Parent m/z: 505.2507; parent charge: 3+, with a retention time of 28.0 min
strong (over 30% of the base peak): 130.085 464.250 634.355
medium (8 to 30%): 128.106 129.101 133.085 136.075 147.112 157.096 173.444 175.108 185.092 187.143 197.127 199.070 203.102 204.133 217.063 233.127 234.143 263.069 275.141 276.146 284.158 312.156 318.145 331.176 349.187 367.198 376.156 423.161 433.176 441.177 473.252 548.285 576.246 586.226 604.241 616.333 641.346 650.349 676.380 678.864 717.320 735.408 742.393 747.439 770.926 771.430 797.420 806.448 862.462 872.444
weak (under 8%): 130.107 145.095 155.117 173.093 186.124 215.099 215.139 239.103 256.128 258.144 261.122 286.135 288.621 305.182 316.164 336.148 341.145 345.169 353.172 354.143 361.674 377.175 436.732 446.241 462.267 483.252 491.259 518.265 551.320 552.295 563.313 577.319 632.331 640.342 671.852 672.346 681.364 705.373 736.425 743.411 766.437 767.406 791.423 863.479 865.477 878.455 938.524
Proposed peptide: TDHSYIFSTIW(+15.99)K [fairly confident, 90%]
Modifications: oxidation on W11 | Error: +3.5 ppm | Matched intensity: 25% | Backbone bonds with an ion: 9 of 11 | Protein: Metallo-beta-lactamase domain protein (fprA, D5RFV7) | Protein positions: 293-304 | Residues the ladder does not order: T1-H3
Identified fragments:
129.101  y1-H2O
130.085  y1-NH3
136.075  Imm-Y
147.112  y1
199.070  b2-H2O
331.176  y2-H2O
349.187  y2
354.143  b3
423.161  b4-H2O
441.177  b4
462.267  y3
563.313  y4
586.226  b5-H2O
604.241  b5
632.331  y5-H2O
650.349  y5
717.320  b6
797.420  y6

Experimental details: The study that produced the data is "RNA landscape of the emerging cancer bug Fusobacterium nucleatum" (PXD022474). The sample is from Fusobacterium nucleatum subsp. nucleatum ATCC 23726. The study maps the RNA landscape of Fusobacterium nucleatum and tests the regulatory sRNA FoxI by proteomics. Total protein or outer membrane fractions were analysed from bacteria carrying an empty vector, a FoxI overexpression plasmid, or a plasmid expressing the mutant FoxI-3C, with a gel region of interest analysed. The protein sample was treated with trypsin for digestion. These are HCD spectra acquired on Orbitrap Fusion.